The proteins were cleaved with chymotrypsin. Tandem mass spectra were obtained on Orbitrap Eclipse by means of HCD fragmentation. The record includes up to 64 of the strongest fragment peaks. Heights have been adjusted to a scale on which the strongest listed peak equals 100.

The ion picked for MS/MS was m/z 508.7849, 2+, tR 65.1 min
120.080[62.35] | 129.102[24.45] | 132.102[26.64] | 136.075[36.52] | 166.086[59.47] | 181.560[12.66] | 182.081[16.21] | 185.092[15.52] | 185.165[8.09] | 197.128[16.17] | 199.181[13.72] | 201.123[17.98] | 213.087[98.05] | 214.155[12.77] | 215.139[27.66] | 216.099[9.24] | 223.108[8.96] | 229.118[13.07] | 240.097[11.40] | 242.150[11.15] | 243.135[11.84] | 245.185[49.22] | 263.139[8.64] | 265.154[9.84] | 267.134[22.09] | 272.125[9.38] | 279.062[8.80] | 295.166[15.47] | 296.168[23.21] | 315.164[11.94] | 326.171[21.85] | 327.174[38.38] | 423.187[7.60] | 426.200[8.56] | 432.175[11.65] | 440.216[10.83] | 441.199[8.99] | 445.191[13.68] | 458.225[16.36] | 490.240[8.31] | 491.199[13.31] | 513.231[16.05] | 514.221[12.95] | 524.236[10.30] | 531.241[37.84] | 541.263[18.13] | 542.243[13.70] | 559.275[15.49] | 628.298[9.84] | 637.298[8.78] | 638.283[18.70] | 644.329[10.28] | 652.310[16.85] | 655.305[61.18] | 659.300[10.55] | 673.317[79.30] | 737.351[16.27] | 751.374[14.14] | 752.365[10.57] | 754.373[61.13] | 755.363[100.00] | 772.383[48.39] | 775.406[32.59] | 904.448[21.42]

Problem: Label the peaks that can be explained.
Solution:
- 132.102: y1
- 245.185: y2
- 242.150: b2
- 458.225: b4
- 559.275: b5
- 673.317: b6
- 772.383: b7
- 440.216: b4-H2O
- 441.199: b4-NH3
- 541.263: b5-H2O
- 542.243: b5-NH3
- 655.305: b6-H2O
- 754.373: b7-H2O
- 755.363: b7-NH3
- 214.155: a2
- 315.164: TNV internal
- 432.175: SETN internal

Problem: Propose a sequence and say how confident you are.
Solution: QISETNVIL (near certain)

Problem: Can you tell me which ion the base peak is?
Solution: The annotation at m/z 755.363 is b7-NH3, which stands for the first 7 residues (QISETNV), charge 1+ after loss of ammonia.

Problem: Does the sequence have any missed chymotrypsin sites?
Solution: It has none.